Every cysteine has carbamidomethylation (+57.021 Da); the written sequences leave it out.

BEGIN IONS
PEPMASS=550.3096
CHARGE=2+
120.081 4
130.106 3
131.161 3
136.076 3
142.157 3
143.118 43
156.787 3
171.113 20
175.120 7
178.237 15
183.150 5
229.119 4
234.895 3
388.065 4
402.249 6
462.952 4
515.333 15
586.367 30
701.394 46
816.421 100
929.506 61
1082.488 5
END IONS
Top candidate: GLLDDALNIR
Conf.: 99%
Modified residues: none
Matched intensity: 86%
Order taken from the database: G1-L2, N8-I9
Fragment annotation:
y7 816.421
y8 929.506
y6 701.394
a2 143.118
y5 586.367
b2 171.113
y4 515.333
y1 175.120
y3 402.249
internal LD 229.119

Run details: The study's record names Spodoptera frugiperda and Trichoplusia ni. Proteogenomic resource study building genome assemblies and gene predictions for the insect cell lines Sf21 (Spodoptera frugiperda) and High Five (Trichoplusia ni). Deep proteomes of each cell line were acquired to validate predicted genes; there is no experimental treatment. Sample details: strain: High Five; material: cells; extract: tryptic peptides, high pH reversed-phase prefractionated; method: MaxQuant Andromeda peak list, HCD FTMS. The sample was digested using trypsin. The peak lists were processed by MaxQuant, which moves fragments of known charge to their 1+ m/z.